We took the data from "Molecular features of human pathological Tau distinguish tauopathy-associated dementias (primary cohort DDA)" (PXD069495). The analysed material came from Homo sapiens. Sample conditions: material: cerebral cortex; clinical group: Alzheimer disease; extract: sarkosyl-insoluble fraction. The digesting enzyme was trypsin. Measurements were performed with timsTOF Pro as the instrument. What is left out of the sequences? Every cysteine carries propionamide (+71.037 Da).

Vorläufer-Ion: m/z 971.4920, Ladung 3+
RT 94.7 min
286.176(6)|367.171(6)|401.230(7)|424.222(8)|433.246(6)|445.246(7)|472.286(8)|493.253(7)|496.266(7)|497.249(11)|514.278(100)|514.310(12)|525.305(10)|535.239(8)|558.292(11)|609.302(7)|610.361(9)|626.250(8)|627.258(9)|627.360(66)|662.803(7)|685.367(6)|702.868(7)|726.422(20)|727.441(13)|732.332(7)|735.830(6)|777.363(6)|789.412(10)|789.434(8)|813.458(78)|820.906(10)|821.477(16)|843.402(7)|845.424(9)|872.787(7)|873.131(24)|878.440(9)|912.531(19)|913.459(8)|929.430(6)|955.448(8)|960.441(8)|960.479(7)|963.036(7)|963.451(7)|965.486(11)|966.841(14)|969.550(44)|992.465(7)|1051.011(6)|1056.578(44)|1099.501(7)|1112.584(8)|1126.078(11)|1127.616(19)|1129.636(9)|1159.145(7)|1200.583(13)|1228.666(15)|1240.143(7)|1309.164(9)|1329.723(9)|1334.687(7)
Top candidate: DKASGVCIDSEFFLTTASGVSVLPQNR (0.99)
Modified residues: only the fixed ones
Elemental formula: C126H202N34O43S
Calculated mass: 2911.4386 Da
Share of listed intensity explained: 57%
Cleavages seen: 15 of 26
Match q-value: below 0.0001
Organism: Homo sapiens
Order not shown by the fragments: D1-V6, S10-F13, P24-R27
Matched peaks:
514.278,y4
813.458,y7
627.360,y5
1056.578,y10
969.550,y9
726.422,y6
1127.616,y11
912.531,y8
1228.666,y12
558.292,b6
497.249,y4-NH3
965.486,parent-H2O^3+
845.424,b8
1329.723,y13
960.441,b9
496.266,y4-H2O
992.465,b19-NH3^2+
732.332,b7
963.451,b18-H2O^2+
286.176,internal VSV
735.830,b13^2+